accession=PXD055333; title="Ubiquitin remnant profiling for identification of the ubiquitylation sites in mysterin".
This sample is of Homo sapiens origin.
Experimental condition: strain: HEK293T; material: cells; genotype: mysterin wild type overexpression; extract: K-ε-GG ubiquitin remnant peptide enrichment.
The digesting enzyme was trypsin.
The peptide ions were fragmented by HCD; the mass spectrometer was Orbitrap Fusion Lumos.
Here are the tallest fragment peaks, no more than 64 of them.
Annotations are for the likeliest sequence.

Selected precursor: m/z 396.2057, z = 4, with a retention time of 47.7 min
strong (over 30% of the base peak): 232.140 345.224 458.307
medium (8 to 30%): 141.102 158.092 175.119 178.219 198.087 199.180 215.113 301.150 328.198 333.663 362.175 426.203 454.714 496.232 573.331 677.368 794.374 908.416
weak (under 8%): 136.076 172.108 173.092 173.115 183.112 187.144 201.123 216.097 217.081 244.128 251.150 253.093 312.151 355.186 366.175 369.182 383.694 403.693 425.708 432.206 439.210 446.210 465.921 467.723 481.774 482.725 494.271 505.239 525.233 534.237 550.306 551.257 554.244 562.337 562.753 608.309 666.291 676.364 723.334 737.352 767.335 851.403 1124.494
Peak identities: 158.09 [y1-17], 173.12 [y3(2+)], 175.12 [y1], 198.09 [internal NT-18], 215.11 [y2-17], 216.10 [internal NT], 217.08 [internal TD], 232.14 [y2], 251.15 [internal LH], 253.09 [internal HD], 328.20 [y3-17], 345.22 [y3], 362.18 [b5(2+)], 366.18 [internal DLH], 446.21 [b7-17(2+)], 454.71 [b7(2+)], 458.31 [y4], 496.23 [b8-18(2+)], 505.24 [b8(2+)], 554.24 [b9-17(2+)], 562.75 [b9(2+)], 573.33 [y5], 608.31 [b4], 723.33 [b5], 794.37 [b6], 908.42 [b7], 1124.49 [b9]
Possible sequences:
1. K[GG]DLHDANTDLIGR, 99%
Mods: a diglycine remnant of ubiquitin on K1
Elemental formula: C65H108N22O24
Precursor mass error: +1.9 ppm
Share of listed intensity explained: 66%
Bonds covered: 9 of 12
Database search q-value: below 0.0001
From protein: Monocarboxylate transporter 1 (SLC16A1, P53985)
Residues: 224-236
Taxon: Homo sapiens